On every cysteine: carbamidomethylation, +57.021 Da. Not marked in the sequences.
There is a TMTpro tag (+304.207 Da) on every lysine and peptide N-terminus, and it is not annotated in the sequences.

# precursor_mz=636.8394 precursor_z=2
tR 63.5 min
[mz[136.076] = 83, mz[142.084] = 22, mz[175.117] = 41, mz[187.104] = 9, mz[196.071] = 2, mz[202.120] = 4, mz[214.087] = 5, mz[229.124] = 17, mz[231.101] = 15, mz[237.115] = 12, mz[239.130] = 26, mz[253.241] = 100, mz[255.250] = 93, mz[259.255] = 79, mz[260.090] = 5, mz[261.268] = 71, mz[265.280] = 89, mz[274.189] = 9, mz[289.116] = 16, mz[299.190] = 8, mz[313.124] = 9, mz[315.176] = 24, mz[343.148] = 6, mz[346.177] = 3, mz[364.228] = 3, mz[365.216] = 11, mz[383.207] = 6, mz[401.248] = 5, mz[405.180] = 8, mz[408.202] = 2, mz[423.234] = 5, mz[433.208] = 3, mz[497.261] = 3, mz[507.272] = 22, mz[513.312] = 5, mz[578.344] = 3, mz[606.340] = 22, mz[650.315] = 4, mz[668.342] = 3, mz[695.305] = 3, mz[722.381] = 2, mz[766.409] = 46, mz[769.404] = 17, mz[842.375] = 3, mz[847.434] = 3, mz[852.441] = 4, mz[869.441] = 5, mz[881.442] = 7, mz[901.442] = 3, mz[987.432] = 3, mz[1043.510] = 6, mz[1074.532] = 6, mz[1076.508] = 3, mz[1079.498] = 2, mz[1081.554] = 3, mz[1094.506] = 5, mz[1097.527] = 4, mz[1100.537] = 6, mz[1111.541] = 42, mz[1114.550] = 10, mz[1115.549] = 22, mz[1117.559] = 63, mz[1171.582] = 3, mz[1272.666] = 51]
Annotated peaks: 175.117 (y1 +R); 274.189 (y2 +V); 766.409 (y6); 881.442 (y7 +D); 507.272 (b2 +SD); 606.340 (b3 +V); 769.404 (b4 +Y); 650.315 (y5-17); 852.441 (b5-18); 578.344 (a3); 1272.666 (prec); 136.076 (immonium Y)
Proposed peptides:
- SDVYTEVR (almost certain)
Mass error: -3.1 ppm | Share of listed intensity explained: 26% | Cleavages seen: 6 of 7 | Neutral mass: 1271.664 Da | Stretches of unproven order: T5-E6

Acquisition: Derived from Cricetulus griseus. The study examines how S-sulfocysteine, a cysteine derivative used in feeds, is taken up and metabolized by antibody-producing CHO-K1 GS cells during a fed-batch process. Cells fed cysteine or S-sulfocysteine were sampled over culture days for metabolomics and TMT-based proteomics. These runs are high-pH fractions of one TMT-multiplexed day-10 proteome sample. Sample details: run type: fraction series; strain: CHO-K1 GS; material: cells; extract: tryptic peptides, high pH reversed-phase fraction; fraction: fraction 1. The protease used was trypsin. The experiment used timsTOF Pro as its mass spectrometer.